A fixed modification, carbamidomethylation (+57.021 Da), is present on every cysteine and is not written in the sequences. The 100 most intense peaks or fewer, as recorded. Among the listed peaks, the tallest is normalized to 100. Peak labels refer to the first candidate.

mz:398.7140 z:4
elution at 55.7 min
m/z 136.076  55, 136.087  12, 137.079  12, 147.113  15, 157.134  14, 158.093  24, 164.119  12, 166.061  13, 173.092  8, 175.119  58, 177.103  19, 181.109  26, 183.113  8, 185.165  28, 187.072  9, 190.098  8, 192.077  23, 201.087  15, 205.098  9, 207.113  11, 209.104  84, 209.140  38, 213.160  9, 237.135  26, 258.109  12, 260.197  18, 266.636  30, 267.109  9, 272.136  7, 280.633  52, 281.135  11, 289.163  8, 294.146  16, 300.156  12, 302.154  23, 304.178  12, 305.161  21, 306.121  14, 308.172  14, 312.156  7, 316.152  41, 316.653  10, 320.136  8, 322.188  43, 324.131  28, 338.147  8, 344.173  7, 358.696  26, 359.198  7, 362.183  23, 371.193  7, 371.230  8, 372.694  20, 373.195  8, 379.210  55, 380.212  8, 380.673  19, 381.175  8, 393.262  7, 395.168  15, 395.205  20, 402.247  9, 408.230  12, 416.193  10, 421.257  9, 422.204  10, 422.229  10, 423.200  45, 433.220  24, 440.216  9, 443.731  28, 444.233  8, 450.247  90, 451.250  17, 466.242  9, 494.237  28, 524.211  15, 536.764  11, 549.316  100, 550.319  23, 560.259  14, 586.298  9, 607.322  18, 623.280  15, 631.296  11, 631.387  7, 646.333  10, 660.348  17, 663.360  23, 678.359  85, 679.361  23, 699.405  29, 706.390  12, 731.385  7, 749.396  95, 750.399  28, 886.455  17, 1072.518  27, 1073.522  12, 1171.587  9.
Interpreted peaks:
mz,ion
175.119,y1 +R
322.188,y2 +F
379.210,y3 +G
450.247,y4 +A
549.316,y5 +V
678.359,y6 +E
749.396,y7 +A
886.455,y8 +H
443.731,y8++
1072.518,y10 +GE
536.764,y10++
1171.587,y11 +V
586.298,y11++
213.160,b2 +VL
421.257,b4 +AH
706.390,b7 +VGE
422.229,b8++ +H
607.322,b12++
158.093,y1-NH3
304.178,y2-H2O
305.161,y2-NH3
362.183,y3-NH3
433.220,y4-NH3
660.348,y6-H2O
731.385,y7-H2O
185.165,a2
393.262,a4
173.092,int(AE-CO)
177.103,int(GF-CO)
181.109,int(AH-CO)
187.072,int(GE)
201.087,int(AE)
205.098,int(GF)
209.104,int(AH)
209.140,int(HV-CO)
237.135,int(HV)
267.109,int(EH)
300.156,int(AEV)
306.121,int(GEH-H2O)
308.172,int(AHV)
320.136,int(EHA-H2O)
324.131,int(GEH)
338.147,int(EHA)
371.193,int(AEVA)
395.168,int(GEHA)
423.200,int(HVGE)
380.212,y3 13C
444.233,y8++ 13C
451.250,y4 13C
550.319,y5 13C
679.361,y6 13C
750.399,y7 13C
1073.522,y10 13C
Interpretation: VLAHVGEHAEVAGFR [99%]
Molecular formula: C71H110N22O20 | Monoisotopic mass: 1590.8267 Da | Precursor error: +0.1 ppm | Matched intensity: 64% | Bond coverage: 11 of 14 | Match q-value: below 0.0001 | Protein match: Trigger factor (tig, Q8R5Z2) | Protein positions: 31-45 | Taxon: Fusobacterium nucleatum | Order taken from the database: V1-L2, A3-H4, G6-E7

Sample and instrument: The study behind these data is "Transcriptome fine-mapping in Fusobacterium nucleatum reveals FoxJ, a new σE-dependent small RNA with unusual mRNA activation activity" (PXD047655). The sample is from Fusobacterium nucleatum subsp. nucleatum ATCC 23726. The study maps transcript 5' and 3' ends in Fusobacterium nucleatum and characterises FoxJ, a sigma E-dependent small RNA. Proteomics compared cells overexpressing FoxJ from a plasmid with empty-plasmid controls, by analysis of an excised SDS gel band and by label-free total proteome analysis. The sample: strain: ATCC 23726; material: cells; genome: NZ_CP028109.1. The proteins were cleaved with trypsin. Precursors were fragmented using HCD; instrument: Orbitrap Fusion.